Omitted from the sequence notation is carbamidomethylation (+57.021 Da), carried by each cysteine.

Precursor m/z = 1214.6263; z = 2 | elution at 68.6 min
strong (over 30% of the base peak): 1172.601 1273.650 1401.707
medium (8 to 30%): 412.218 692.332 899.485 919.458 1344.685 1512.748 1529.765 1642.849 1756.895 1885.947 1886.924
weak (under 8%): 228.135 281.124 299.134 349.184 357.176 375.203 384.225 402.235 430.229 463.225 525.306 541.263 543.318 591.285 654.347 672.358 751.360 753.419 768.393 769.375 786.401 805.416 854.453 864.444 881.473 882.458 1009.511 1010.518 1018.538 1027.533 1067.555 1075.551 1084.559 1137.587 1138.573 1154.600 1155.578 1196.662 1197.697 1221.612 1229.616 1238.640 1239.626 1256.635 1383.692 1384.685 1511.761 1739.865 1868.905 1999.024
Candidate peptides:
1) GATSIIENLQGATPGVNITQNSSR - 99%
PTMs: none | Molecular formula: C100H170N32O38 | Monoisotopic mass: 2427.2354 Da | Precursor error: +1.1 ppm | Intensity explained: 89% | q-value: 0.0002 | From protein: Outer membrane protein (PBR_0732, D8DT53) | Protein positions: 134-157 | Taxon: Segatella baroniae
Interpreted peaks: 1172.601 y11 | 1401.707 y14 | 1273.650 y12 | 1529.765 y15 | 919.458 y8 | 692.332 y6 | 1885.947 y18 | 1756.895 y17 | 1642.849 y16 | 1344.685 y13 | 1512.748 y15-NH3 | 899.485 b9 | 412.218 b5-H2O | 1999.024 y19 | 882.458 b9-NH3 | 463.225 y4 | 769.375 b8-NH3 | 299.134 b4-H2O | 430.229 b5 | 591.285 y5 | 805.416 y7 | 1256.635 b13 | 1075.551 y10 | 881.473 b9-H2O | 1239.626 b13-NH3 | 1511.761 y15-H2O | 349.184 y3 | 1010.518 b10-NH3 | 525.306 b6-H2O | 543.318 b6 | 654.347 b7-H2O | 1868.905 y18-NH3 | 786.401 b8 | 672.358 b7 | 1138.573 b12-NH3 | 1384.685 y14-NH3 | 1027.533 b10 | 768.393 b8-H2O | 1383.692 y14-H2O | 402.235 a5 | 384.225 int(GVNI) | 1238.640 b13-H2O | 1084.559 b11 | 357.176 int(IEN) | 1739.865 y17-NH3 | 1154.600 y11-H2O | 1018.538 y9 | 228.135 int(NL) | 1137.587 b12-H2O

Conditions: The biological source of the sample is Segatella baroniae B14. Prevotella bryantii B14 was grown anaerobically with or without monensin (ethanol vehicle control) and sampled over 72 h for label-free proteomics. The design compares monensin-treated and control cultures across time points, with triplicate cultures. Protein extraction, SDS-PAGE, in-gel tryptic digest, STAGE tips; nano-LC (C18, 110 min gradient) on Q Exactive HF-X, label-free quantification with MaxQuant. The digestion used trypsin. Fragmentation was carried out by HCD.